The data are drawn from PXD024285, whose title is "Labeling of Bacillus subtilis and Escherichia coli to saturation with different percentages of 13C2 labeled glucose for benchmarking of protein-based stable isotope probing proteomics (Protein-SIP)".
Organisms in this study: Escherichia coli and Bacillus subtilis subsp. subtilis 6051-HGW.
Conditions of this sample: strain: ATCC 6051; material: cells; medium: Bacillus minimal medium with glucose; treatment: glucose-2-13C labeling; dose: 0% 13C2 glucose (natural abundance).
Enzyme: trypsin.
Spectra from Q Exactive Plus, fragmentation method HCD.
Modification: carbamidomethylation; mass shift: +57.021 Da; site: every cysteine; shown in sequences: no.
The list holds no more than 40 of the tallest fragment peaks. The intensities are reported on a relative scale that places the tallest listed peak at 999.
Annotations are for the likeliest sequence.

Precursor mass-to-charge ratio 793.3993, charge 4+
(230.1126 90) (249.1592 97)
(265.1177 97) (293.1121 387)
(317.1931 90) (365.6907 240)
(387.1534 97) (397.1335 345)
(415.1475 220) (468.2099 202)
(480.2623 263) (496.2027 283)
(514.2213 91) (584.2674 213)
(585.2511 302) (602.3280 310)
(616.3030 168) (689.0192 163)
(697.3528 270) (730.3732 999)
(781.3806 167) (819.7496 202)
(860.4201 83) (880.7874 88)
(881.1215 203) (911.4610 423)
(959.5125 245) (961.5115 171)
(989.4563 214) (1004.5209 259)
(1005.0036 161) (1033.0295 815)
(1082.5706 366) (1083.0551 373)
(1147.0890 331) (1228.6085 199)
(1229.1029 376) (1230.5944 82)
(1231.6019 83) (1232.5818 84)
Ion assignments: 230.1126 [b2], 265.1177 [int YE-CO], 293.1121 [int YE], 365.6907 [y6^2], 415.1475 [b4-NH3], 480.2623 [y8^2], 514.2213 [b5-NH3], 584.2674 [b6-H2O], 585.2511 [b6-NH3], 616.3030 [y5-NH3], 689.0192 [y18^3], 697.3528 [b7-H2O], 730.3732 [y6], 781.3806 [y13^2], 860.4201 [b8-H2O], 880.7874 [y23^3], 881.1215 [y23^3 iso1], 911.4610 [y15^2], 959.5125 [y8], 989.4563 [b9-H2O], 1004.5209 [y17^2], 1033.0295 [y18^2], 1082.5706 [y19^2], 1147.0890 [y20^2], 1228.6085 [y21^2], 1229.1029 [y21^2 iso1], 1232.5818 [b12-H2O]
Rank 1: QTDSVALYEVGSVFLTKEEDTKPVETER
Probability: 90%
Mods: none
Molecular formula: C138H220N34O51
Theoretical neutral mass: 3169.5667 Da
Explained intensity: 75%
Cleavages seen: 11 of 27
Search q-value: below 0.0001
Protein: Phenylalanine--tRNA ligase beta subunit (pheT, P17922)
Protein's organism: Bacillus subtilis
Residues whose order the peaks leave open: Q1-T2, D3-V5, A6-L7, S12-V13, F14-L15, T16-D20, T21-K22, P23-R28